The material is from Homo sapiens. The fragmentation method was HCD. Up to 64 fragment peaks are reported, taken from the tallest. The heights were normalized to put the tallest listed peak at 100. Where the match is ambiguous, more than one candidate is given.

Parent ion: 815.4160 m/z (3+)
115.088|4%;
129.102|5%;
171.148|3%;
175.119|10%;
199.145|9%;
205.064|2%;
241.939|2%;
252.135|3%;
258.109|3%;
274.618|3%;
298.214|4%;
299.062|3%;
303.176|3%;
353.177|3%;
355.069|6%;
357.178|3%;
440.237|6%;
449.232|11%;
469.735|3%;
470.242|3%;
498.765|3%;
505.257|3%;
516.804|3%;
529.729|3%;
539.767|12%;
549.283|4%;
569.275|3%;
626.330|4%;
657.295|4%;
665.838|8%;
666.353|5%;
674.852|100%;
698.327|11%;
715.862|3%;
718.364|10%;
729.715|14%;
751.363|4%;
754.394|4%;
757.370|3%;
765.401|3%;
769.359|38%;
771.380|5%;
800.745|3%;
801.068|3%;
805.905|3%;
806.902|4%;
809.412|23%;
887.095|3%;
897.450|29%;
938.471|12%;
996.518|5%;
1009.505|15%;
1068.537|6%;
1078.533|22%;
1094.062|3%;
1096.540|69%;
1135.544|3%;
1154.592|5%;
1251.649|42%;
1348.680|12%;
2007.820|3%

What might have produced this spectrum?
- AADGGERPLAASPPGTVKAEEHQR [confident, 99%]

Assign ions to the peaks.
{"175.119": "y1", "303.176": "y2", "440.237": "y3", "569.275": "y4", "698.327": "y5", "769.359": "y6", "897.450": "y7", "449.232": "y7^2", "996.518": "y8", "498.765": "y8^2", "549.283": "y9^2", "1154.592": "y10", "1251.649": "y11", "626.330": "y11^2", "1348.680": "y12", "674.852": "y12^2", "718.364": "y13^2", "1094.062": "y21^2", "729.715": "y21^3", "258.109": "b3", "657.295": "b7", "938.471": "b10", "469.735": "b10^2", "1009.505": "b11", "505.257": "b11^2", "1096.540": "b12", "1135.544": "b23^2", "751.363": "y6-18", "665.838": "y12-18^2", "1078.533": "b12-18", "539.767": "b12-18^2", "715.862": "b16-18^2", "765.401": "b17-18^2", "115.088": "a2", "1068.537": "a12", "809.412": "prec-18^3", "252.135": "int PPG"}